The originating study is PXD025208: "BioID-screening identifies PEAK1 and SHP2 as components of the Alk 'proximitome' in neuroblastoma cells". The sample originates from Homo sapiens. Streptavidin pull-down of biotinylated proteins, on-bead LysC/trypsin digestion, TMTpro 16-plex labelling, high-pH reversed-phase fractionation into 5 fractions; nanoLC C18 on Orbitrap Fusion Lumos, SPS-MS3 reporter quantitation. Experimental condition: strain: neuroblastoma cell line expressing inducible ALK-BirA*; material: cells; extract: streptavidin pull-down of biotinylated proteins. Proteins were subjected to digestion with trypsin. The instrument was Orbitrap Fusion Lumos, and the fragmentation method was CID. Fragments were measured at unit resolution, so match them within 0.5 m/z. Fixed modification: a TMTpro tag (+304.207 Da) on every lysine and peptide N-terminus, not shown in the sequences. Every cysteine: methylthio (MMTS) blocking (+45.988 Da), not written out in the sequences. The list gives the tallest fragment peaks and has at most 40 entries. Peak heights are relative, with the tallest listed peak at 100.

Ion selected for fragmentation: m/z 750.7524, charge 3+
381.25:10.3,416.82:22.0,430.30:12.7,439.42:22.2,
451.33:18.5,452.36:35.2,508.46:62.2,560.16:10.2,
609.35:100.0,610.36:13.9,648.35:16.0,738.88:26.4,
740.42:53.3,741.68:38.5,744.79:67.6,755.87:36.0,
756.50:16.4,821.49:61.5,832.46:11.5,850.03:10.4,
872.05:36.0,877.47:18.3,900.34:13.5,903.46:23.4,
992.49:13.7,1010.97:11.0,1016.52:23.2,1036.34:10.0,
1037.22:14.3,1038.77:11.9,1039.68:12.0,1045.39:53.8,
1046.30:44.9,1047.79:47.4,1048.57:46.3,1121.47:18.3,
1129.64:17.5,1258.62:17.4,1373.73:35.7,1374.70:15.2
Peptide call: SQQIAALIEDHMTGK (confidence 99%)
Modifications: only the fixed ones
Chemical formula: C85[13C]14H166N22[15N]4O30S
Mass error: +0.8 ppm
Intensity explained: 68%
Backbone bonds with an ion: 12 of 14
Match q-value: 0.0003
Taxon: Homo sapiens
Order not fixed by the main ion series: S1-Q3
Identified fragments:
381.25,b4++
416.82,b5++
439.42,y5++
451.33,y1
452.36,b6++
508.46,y2 or b7++
609.35,y3
610.36,y3 isotope
648.35,b3
740.42,y4
744.79,precursor-H2O+++
755.87,b11++
821.49,b12++
832.46,b5
872.05,b13++
877.47,y5
900.34,b14++
903.46,b6
992.49,y6
1016.52,b7
1121.47,y7
1129.64,b8
1258.62,b9
1373.73,b10
1374.70,b10 isotope